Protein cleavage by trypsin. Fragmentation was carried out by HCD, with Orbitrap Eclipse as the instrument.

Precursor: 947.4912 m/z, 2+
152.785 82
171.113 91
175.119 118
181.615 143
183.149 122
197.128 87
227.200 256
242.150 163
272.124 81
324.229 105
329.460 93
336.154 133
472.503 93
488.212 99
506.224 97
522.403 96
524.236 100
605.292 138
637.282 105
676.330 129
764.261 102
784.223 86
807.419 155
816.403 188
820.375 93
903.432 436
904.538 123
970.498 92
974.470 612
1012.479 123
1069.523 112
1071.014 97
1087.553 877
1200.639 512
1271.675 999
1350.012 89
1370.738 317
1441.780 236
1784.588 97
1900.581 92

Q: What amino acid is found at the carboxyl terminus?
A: The residue is arginine (R).

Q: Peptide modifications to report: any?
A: No, nothing to report.

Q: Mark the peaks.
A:
171.113,int. AV
175.119,y1
242.150,int. AVA
272.124,b3-H2O
336.154,int. TYA
506.224,b5-H2O
524.236,b5
605.292,b6-H2O
676.330,b7-H2O
807.419,b8
816.403,y6
903.432,y7
974.470,y8
1087.553,y9
1200.639,y10
1271.675,y11
1370.738,y12
1441.780,y13

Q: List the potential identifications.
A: TSTYAVAIIASAFFFER
Certainty: very high, 99%
Close rivals: none

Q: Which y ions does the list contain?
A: y1, y6, y7, y8, y9, y10, y11, y12 and y13.

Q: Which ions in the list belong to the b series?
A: b5 and b8.

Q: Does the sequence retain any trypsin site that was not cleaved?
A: Zero missed sites.